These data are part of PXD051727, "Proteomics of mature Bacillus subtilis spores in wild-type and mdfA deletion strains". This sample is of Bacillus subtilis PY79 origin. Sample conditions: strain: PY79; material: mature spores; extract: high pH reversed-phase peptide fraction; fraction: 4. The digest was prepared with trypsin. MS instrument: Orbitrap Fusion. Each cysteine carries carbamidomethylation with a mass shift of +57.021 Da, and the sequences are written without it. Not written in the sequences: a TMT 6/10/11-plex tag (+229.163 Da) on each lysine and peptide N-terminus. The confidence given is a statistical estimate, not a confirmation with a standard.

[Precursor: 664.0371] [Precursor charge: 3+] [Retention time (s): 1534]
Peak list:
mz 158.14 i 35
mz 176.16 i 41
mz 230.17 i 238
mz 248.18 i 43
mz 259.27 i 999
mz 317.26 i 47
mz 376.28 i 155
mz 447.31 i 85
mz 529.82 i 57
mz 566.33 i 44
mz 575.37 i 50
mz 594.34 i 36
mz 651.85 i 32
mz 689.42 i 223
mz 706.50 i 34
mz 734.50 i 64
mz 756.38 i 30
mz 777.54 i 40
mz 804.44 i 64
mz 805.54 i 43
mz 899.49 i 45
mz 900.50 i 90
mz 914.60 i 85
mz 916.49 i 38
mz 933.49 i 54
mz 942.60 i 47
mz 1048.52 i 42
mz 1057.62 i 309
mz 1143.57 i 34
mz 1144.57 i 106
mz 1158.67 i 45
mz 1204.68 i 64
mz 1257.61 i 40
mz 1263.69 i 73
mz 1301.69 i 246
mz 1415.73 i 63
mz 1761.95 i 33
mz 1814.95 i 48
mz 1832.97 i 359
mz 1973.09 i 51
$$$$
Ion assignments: 376.28 (y1+ +K), 447.31 (y2+ +A), 575.37 (y3+ +Q), 689.42 (y4+ +N), 804.44 (y5+ +N[Deamidated]), 933.49 (y6+ +E), 1048.52 (y7+ +D), 734.50 (b2+ +FK), 805.54 (b3+ +A), 942.60 (b4+ +H), 1057.62 (b5+ +D), 1301.69 (b7+ +EN[Deamidated]), 1415.73 (b8+ +N), 706.50 (a2+), 777.54 (a3+), 914.60 (a4+), 230.17 (tag ion)
Shortlist: {"FKAHDEN[Deamidated]NQAK": "99%"}
PTMs: deamidation on N7
Formula: C79[13C]12H143N20[15N]3O26
Mass error: +0.3 ppm
Backbone bonds with an ion: 9 of 10
Protein: Small ribosomal subunit protein uS17 (rpsQ, P12874)
Stretches of unproven order: F1-K2